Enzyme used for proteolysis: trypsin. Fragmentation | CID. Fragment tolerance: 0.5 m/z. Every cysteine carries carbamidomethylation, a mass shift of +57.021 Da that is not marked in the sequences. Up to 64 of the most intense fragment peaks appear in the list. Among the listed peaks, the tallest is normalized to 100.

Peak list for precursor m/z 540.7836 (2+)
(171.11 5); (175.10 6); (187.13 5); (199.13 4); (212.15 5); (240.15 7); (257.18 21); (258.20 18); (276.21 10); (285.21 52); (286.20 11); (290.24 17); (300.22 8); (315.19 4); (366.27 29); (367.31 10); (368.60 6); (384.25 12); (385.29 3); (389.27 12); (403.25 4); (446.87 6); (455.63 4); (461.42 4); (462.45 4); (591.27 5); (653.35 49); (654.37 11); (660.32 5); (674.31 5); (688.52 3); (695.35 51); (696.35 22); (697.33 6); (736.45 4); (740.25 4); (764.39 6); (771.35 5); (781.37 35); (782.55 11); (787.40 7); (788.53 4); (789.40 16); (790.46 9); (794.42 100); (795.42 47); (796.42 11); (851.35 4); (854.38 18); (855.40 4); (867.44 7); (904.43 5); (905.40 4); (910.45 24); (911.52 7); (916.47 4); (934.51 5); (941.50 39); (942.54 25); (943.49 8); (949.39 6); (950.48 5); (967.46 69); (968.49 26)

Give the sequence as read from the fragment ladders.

With a charge of 2+, the precursor at m/z 540.7836 amounts to 1079.553 Da as a neutral molecule.

y ladder as read from the C-terminus, with water plus a proton (19.018) as the base:
y2 276.21: +257.19 = a gap (could be A + W, or C(+57.02) + P, or E + K/Q, or R + T, in either order)
y3 389.27: +113.06 = L/I
y5 653.35: +264.08 = a gap (could be T + Y, in either order)
y6 781.37: +128.02 = K/Q
y7 910.45: +129.08 = E
y8 967.46: +57.01 = G
From: last y ion; to: whole peptide (MH+); difference: 113.10 = L/I

b ions: N-terminus first, starting mass one proton (1.007):
b2 171.11: +170.10 = a gap (could be A + V, or G + L/I, in either order)
b3 300.22: +129.11 = E
b5 591.27: +291.05 = a gap (could be C(+57.02) + M, or K/Q + Y, in either order)
b 934.51: +343.24 = unidentified residues
From the last b ion to the whole peptide (MH+ - H2O): 128.04 = K/Q

Across the two ladders, b 591.27 to the complement of y 653.35: 163.05 = Y
Across the two ladders, b 591.27 to the complement of y 389.27: 101.03 = T
Across the two ladders, b 934.51 to the complement of y 276.21: 129.15 = E

Spectrum assigned to IGEQYTIEK (calc. 1079.550 Da). The masses do not tell L from I or K from Q, so that choice is not read from the ladders.

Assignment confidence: confident, 99%
Fragment ions:
- 171.11: b2
- 276.21: y2
- 300.22: b3
- 389.27: y3
- 591.27: b5
- 653.35: y5
- 654.37: y5 M+1
- 674.31: b6-H2O
- 764.39: y6-NH3
- 781.37: y6
- 782.55: y6 M+1
- 787.40: b7-H2O
- 788.53: b7-H2O M+1
- 910.45: y7
- 911.52: y7 M+1
- 916.47: b8-H2O
- 934.51: b8
- 949.39: y8-H2O
- 967.46: y8
- 968.49: y8 M+1